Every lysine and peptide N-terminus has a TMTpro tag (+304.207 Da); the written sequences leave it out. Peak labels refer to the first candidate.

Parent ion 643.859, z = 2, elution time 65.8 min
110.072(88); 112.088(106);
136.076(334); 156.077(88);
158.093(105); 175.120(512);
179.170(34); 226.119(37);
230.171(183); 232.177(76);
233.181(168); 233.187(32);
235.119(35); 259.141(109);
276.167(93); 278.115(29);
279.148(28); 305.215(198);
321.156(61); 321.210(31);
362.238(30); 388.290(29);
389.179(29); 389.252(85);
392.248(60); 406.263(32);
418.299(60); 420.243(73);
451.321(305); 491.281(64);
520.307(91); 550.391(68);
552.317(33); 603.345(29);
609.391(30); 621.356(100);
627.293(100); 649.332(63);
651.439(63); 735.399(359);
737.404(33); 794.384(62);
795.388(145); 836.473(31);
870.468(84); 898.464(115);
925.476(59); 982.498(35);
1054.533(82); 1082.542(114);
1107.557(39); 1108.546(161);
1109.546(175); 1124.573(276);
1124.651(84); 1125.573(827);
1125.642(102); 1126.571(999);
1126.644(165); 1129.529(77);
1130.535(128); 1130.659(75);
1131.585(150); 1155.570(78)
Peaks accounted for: 175.120: y1 +R; 276.167: y2 +T; 389.252: y3 +I; 552.317: y4 +Y; 925.476: y8; 362.238: b1 +G; 520.307: b3 +SA; 621.356: b4 +T; 735.399: b5 +N; 898.464: b6 +Y; 158.093: y1-NH3; 259.141: y2-NH3; 649.332: y5-NH3; 603.345: b4-H2O; 870.468: a6; 112.088: R-NH3 immonium; 136.076: Y immonium; 305.215: whole tag
Call: GSATNYITR
ID confidence: 0.99
Mods: only the fixed ones
Elemental formula: C49[13C]7H92N14[15N]2O18
Monoisotopic mass: 1285.6951 Da
Matched intensity: 31%
Cleavages seen: 7 of 8
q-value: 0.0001
From protein: Pescadillo homolog (Pes1, Q9EQ61)
Protein positions: 12-20
Neutral mass: 1285.703 Da
Order not fixed by the main ion series: S2-A3

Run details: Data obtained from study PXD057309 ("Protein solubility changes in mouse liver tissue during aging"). The sample derives from Mus musculus. Experimental condition: run type: fraction series; material: liver; fraction: 31. The digestion used trypsin. The fragmentation method was HCD, and the measurements were made on Orbitrap Exploris 480.